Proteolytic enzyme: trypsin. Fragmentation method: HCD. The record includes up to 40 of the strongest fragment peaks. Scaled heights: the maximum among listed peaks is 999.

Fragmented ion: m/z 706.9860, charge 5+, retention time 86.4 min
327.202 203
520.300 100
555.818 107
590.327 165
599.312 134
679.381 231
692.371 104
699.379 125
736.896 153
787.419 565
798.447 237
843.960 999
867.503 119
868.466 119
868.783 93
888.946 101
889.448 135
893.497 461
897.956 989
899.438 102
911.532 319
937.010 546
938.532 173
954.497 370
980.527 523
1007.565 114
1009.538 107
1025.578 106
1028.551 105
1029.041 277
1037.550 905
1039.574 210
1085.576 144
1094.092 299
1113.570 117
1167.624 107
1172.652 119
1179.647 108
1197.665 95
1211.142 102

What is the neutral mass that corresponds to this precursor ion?
In daltons, 3529.894, from (m/z − 1.00728) × 5.

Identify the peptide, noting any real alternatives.
TAEQLRVLQASFLNSSVLTDEELNRLRAQTK
ID confidence: very strong
Alternatives: -

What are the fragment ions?
* 679.381 = y11^2
* 736.896 = y12^2
* 787.419 = y13^2
* 843.960 = y14^2
* 893.497 = y15^2
* 937.010 = y16^2
* 980.527 = y17^2
* 1037.550 = y18^2
* 1094.092 = y19^2
* 1167.624 = y20^2
* 1211.142 = y21^2
* 699.379 = b6
* 798.447 = b7
* 911.532 = b8
* 520.300 = b9^2
* 555.818 = b10^2
* 1197.665 = b11
* 1028.551 = y18-18^2
* 1029.041 = y18-17^2
* 1085.576 = y19-17^2
* 1179.647 = b11-18
* 590.327 = b11-18^2

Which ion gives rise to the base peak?
m/z 843.960 corresponds to y14^2, i.e. the last 14 residues (LTDEELNRLRAQTK), charge 2+.

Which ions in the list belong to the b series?
b6, b7, b8, b9, b10 and b11.

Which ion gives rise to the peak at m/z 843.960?
The peak at m/z 843.960 is y14^2: the last 14 residues (LTDEELNRLRAQTK), charge 2+.

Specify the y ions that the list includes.
y11, y12, y13, y14, y15, y16, y17, y18, y19, y20 and y21.